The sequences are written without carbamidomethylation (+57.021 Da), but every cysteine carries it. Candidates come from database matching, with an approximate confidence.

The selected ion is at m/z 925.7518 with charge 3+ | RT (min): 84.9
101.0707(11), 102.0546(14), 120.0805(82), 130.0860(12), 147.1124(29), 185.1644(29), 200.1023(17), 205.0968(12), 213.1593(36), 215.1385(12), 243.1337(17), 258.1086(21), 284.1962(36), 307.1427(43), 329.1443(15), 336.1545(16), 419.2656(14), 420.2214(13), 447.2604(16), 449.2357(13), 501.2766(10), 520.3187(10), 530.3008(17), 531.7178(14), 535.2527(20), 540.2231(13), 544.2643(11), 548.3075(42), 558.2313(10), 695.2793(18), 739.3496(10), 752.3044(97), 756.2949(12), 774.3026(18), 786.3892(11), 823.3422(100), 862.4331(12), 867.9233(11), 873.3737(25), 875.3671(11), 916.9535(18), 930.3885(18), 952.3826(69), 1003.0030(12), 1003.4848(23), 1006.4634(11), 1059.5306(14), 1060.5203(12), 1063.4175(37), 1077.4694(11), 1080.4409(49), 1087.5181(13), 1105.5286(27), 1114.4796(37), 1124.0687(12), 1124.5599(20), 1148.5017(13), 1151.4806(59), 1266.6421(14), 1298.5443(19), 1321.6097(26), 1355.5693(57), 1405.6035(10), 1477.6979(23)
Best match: LVAYTPGCGSVSEVGFAQEAGCDLCK, 99%
Mods: only the fixed ones
Chemical formula: C117H183N31O41S3
Precursor error: -0.5 ppm
Backbone bonds with an ion: 18 of 25
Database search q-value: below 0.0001
Measured neutral mass: 2774.234 Da
Interpreted peaks:
- 101.0707: imm. Q
- 102.0546: imm. E
- 120.0805: imm. F
- 130.0860: y1-NH3
- 147.1124: y1
- 185.1644: a2
- 200.1023: int AQ
- 205.0968: int GF
- 213.1593: b2
- 258.1086: int QE
- 284.1962: b3
- 307.1427: y2
- 329.1443: int AQE
- 336.1545: int AYT
- 419.2656: a4
- 447.2604: b4
- 530.3008: b5-H2O
- 531.7178: y9-H2O++
- 535.2527: y4
- 548.3075: b5
- 558.2313: int PGCGSV
- 695.2793: y5
- 752.3044: y6
- 823.3422: y7
- 952.3826: y8
- 1006.4634: b10
- 1063.4175: y9-NH3
- 1080.4409: y9
- 1087.5181: b11-H2O
- 1105.5286: b11
- 1114.4796: y21++
- 1151.4806: y10
- 1298.5443: y11
- 1321.6097: b13
- 1355.5693: y12
- 1477.6979: b15

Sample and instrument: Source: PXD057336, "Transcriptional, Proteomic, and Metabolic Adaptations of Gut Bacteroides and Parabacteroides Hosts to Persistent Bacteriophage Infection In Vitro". Proteolysis: trypsin. The mass spectrometer used was Orbitrap Exploris 480, with HCD as the fragmentation method.